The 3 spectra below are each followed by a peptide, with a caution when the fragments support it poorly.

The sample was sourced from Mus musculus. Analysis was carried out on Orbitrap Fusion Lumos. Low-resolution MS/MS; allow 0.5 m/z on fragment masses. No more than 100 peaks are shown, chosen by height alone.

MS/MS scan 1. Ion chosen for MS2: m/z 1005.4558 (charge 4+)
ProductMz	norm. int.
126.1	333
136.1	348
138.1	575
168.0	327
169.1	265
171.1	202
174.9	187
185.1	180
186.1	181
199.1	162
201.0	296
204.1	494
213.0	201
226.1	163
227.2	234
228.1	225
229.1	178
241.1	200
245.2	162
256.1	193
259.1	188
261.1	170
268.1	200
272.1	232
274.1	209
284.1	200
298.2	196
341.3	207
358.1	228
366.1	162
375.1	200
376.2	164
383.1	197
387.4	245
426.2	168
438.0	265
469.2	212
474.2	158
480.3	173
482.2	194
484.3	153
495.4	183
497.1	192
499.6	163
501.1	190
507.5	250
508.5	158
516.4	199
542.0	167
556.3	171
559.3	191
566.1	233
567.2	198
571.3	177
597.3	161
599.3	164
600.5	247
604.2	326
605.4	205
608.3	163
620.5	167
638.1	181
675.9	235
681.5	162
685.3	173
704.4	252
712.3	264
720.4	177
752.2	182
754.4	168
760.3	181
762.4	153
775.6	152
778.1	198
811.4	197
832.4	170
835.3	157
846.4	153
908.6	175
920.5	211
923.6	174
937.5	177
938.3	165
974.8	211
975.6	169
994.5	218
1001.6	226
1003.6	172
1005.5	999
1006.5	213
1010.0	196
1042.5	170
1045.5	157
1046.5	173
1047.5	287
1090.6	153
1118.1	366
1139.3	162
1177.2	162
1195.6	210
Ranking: none found

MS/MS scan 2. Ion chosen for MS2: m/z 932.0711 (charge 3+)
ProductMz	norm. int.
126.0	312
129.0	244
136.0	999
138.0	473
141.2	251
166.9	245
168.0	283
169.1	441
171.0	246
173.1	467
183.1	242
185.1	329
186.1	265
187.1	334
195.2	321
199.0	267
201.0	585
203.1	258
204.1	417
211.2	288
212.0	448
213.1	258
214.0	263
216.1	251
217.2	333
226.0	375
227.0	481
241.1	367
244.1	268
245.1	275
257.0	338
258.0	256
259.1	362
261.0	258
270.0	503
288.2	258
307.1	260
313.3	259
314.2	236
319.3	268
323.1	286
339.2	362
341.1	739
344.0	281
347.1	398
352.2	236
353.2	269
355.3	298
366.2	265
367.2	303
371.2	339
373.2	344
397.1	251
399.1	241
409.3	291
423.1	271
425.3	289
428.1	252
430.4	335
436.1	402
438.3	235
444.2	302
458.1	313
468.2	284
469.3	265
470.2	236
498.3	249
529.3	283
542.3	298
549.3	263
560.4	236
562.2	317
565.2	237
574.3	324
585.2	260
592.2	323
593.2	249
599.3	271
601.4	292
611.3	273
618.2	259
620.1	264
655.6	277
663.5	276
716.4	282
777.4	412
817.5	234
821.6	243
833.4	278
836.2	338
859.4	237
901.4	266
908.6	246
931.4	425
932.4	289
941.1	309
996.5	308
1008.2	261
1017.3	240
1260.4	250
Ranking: no confident match

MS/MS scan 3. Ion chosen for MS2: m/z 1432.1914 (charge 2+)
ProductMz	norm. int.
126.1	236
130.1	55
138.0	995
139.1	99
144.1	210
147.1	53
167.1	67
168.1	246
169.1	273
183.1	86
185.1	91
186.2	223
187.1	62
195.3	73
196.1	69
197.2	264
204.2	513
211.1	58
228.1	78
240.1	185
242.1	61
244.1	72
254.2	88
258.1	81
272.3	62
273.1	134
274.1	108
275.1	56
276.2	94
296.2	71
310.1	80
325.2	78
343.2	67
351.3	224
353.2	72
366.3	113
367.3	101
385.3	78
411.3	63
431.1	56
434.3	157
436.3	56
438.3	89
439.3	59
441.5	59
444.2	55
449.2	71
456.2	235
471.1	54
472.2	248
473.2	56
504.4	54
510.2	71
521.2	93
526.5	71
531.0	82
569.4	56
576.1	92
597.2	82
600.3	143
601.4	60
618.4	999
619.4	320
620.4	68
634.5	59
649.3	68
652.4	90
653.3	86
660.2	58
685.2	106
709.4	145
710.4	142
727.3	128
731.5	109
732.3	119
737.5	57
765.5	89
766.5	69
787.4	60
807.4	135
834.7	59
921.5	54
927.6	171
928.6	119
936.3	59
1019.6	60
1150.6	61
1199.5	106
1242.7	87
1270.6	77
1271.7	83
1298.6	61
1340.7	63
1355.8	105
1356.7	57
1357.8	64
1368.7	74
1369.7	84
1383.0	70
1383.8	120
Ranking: no peptide assigned